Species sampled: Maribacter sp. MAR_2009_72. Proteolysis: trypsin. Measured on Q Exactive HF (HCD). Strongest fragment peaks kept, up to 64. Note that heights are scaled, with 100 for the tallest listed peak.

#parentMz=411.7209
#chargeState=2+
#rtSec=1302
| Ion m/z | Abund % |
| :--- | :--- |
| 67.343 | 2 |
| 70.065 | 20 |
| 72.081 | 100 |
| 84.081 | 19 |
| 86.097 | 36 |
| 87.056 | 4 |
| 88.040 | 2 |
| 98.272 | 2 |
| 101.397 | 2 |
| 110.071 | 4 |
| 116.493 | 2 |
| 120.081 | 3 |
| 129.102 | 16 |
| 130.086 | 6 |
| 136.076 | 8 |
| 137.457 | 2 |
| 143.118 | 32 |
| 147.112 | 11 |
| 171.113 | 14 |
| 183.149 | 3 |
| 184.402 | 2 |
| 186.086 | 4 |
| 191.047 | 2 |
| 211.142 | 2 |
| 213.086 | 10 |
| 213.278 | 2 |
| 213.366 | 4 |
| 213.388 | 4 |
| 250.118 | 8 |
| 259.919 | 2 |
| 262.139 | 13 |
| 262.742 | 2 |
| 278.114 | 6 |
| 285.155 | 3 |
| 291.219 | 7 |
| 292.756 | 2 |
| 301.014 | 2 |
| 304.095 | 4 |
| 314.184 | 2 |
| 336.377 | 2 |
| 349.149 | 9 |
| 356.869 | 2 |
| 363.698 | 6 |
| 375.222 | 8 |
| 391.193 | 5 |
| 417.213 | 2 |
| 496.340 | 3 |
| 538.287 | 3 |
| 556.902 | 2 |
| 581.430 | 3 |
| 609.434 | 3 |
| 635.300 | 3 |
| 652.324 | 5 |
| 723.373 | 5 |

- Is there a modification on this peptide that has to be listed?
  Negative.

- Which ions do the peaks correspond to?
  - 72.081: Imm-V
- 84.081: Imm-K-NH3
- 86.097: Imm-L/I
- 87.056: Imm-N
- 88.040: Imm-D
- 129.102: y1-H2O
- 130.086: y1-NH3
- 136.076: Imm-Y
- 143.118: a2
- 147.112: y1
- 171.113: b2
- 186.086: int AN
- 250.118: int NY-CO
- 262.139: y2
- 278.114: int NY
- 285.155: b3
- 349.149: int ANY
- 375.222: y3
- 391.193: int NYI
- 538.287: y4
- 635.300: y5-NH3
- 652.324: y5
- 723.373: y6

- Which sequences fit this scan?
  VANYIDK (99%)

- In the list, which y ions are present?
  y1, y2, y3, y4, y5 and y6.